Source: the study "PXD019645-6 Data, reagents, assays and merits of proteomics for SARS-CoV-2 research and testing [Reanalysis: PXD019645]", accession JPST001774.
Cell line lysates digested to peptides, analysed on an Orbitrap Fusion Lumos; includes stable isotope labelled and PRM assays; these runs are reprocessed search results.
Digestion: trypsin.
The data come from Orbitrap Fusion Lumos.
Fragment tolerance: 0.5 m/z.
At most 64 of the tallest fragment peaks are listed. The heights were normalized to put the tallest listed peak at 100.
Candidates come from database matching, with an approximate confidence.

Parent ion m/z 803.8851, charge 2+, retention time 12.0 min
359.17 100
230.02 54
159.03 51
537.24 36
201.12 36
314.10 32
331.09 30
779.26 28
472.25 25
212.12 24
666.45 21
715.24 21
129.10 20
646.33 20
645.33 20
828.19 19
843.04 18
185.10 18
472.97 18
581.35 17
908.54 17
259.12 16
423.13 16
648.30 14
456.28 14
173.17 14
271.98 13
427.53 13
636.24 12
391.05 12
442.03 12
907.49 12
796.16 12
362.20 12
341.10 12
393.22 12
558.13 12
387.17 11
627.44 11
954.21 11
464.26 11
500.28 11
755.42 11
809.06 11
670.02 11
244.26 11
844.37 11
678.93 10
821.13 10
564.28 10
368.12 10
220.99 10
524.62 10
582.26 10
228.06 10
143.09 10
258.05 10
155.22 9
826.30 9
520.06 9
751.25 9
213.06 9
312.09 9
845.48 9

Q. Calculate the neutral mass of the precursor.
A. 1605.756 Da, obtained as 2 × (m/z − 1.00728).

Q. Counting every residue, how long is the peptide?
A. Number of residues: 14.

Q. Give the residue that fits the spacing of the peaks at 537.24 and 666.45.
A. Taking the difference yields 129.21, in agreement with glutamate (E), residue mass 129.04.

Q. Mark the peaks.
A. 423.13 y3 +M(ox)EK | 537.24 y4 +N | 666.45 y5 +E | 779.26 y6 +I | 908.54 y7 +E | 159.03 b2 +SA | 230.02 b3 +A | 359.17 b4 +E | 472.25 b5 +I | 129.10 y1-H2O | 259.12 y2-NH3 | 212.12 b3-H2O | 341.10 b4-H2O | 331.09 a4

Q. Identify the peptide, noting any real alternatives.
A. SAAEIVQEIENM(ox)EK
Reliability: 99%

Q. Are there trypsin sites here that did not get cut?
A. There are none.

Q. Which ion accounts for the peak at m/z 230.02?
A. The peak at m/z 230.02 is the ion b3, which here means the first 3 residues (SAA), charge 1+.

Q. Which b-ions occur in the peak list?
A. b2, b3, b4 and b5.

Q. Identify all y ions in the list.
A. y3, y4, y5, y6 and y7.